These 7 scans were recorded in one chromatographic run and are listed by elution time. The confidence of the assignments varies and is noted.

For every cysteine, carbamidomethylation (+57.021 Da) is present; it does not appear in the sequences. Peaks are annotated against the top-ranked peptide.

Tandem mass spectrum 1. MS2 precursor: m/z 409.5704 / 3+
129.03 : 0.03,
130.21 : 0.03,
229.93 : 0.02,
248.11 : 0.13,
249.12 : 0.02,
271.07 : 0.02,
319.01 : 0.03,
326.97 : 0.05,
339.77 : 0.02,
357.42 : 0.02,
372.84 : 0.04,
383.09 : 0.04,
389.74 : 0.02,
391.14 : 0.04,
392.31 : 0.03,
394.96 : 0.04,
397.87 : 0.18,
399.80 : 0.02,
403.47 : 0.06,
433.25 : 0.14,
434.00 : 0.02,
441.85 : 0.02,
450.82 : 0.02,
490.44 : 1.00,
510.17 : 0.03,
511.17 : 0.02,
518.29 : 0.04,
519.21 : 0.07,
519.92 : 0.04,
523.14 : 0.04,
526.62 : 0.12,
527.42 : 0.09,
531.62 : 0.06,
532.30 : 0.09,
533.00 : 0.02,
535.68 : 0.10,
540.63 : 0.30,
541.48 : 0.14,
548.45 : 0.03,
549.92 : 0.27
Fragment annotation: none made
Call: no peptide assigned

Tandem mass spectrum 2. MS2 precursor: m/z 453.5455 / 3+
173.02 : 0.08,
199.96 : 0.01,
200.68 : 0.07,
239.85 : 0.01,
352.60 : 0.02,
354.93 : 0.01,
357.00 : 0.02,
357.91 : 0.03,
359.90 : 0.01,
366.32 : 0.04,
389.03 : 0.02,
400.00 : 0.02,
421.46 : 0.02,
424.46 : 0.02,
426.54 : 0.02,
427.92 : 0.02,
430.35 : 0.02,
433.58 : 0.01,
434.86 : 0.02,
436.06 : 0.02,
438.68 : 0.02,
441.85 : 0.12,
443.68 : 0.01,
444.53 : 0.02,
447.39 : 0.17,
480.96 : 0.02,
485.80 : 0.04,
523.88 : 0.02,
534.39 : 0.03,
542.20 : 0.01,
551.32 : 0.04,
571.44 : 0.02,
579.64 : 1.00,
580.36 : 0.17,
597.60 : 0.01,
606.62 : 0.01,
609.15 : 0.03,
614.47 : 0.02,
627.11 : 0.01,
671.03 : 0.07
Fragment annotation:
485.80 → y8^2
551.32 → y9^2
579.64 → y10^2
389.03 → b4
173.02 → a2
Call: SIGMSKSM[Oxidation]AM[Oxidation]QR - 35%

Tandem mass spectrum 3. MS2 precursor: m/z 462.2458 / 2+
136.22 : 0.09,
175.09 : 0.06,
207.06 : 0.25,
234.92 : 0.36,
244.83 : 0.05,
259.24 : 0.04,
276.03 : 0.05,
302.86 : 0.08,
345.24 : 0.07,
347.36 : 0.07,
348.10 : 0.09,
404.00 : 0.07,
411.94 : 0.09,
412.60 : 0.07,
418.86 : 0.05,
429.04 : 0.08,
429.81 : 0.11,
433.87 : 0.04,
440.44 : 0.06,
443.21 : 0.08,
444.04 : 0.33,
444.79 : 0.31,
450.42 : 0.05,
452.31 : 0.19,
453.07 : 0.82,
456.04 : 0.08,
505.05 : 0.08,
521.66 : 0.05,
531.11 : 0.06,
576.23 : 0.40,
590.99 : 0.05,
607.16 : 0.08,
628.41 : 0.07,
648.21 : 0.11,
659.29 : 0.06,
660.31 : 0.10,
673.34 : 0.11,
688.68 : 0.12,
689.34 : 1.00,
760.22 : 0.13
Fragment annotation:
505.05 → y5
576.23 → y6
689.34 → y7
345.24 → y7^2
760.22 → y8
234.92 → b2
348.10 → b3
207.06 → a2
648.21 → a7
453.07 → p-H2O^2
Call: YALADAATK - 65%

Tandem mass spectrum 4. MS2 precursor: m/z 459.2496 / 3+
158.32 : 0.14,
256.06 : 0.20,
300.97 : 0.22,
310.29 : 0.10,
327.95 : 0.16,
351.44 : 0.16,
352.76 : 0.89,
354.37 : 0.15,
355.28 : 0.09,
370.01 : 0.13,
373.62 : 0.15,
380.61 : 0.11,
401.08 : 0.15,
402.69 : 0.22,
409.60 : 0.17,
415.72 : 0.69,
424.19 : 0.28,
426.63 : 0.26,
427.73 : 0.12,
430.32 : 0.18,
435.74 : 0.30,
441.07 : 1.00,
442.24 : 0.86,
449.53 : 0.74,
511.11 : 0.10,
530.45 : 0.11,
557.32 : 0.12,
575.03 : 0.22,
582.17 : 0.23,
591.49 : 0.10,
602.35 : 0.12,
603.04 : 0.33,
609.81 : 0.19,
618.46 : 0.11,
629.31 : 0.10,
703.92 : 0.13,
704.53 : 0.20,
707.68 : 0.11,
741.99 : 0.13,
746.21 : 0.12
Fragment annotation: none made
Call: none found

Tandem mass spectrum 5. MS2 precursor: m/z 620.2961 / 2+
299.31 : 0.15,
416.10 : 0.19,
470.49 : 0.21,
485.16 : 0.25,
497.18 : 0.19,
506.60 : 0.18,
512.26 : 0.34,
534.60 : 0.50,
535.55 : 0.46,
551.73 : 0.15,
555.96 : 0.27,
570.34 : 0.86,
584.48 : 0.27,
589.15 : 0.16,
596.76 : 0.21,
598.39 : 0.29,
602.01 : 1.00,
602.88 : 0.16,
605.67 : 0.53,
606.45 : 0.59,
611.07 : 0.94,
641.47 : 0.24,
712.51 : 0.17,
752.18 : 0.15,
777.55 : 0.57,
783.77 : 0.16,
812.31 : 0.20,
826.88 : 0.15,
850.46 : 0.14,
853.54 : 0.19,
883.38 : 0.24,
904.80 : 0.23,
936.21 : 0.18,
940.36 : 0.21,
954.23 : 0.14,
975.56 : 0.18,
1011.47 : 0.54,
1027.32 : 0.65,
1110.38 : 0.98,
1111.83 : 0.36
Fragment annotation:
752.18 → y6
853.54 → y7
940.36 → y8
1027.32 → y9
936.21 → b9
611.07 → p-H2O^2
Call: VISSTDFADER - 85%

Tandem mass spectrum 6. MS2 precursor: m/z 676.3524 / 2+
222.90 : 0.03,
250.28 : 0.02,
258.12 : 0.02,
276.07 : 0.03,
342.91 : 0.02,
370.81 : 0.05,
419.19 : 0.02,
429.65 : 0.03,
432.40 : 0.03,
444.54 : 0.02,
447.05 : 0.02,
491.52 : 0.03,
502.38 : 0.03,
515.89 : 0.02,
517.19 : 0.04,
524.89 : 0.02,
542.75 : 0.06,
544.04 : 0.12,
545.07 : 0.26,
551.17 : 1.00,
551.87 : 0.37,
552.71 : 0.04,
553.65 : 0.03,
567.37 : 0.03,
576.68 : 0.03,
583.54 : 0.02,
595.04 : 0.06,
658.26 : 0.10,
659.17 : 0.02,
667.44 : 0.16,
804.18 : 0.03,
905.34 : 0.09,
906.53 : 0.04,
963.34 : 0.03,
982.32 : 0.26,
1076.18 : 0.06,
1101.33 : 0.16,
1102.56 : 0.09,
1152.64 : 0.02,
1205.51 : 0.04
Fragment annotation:
658.26 → y6
432.40 → b3
963.34 → b8
1205.51 → b10
551.17 → a4
667.44 → p-H2O^2
659.17 → y6 M+1
Call: M[Oxidation]KRM[Oxidation]DVIGLEK - 55%

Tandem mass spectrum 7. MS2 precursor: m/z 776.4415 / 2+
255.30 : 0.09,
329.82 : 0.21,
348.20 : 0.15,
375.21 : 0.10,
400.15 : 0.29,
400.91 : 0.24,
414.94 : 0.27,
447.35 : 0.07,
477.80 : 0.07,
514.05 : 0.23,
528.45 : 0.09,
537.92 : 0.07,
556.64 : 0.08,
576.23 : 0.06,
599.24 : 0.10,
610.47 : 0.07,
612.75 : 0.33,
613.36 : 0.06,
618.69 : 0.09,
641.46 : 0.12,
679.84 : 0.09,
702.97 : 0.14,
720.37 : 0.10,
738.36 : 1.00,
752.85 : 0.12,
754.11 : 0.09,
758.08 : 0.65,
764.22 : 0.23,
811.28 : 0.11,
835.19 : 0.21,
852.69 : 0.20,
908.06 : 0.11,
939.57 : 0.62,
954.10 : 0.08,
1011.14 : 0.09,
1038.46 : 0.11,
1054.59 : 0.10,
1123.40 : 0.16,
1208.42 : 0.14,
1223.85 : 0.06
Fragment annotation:
641.46 → y6
738.36 → y7
939.57 → y9
1038.46 → y10
576.23 → y11^2
329.82 → b3
514.05 → b5
613.36 → b6
Call: [Gln->pyro-Glu]-QFAAIVSNPPIRAGK - 95%

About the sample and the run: The sample under study is from Trichococcus patagoniensis. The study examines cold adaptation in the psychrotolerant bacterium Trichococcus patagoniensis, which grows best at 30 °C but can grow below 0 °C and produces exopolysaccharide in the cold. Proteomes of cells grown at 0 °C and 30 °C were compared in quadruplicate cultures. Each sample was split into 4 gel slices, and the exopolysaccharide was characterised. Proteolytic enzyme: trypsin. Instrument: LTQ Orbitrap, CID. Expect fragment mass errors of up to 0.5 m/z.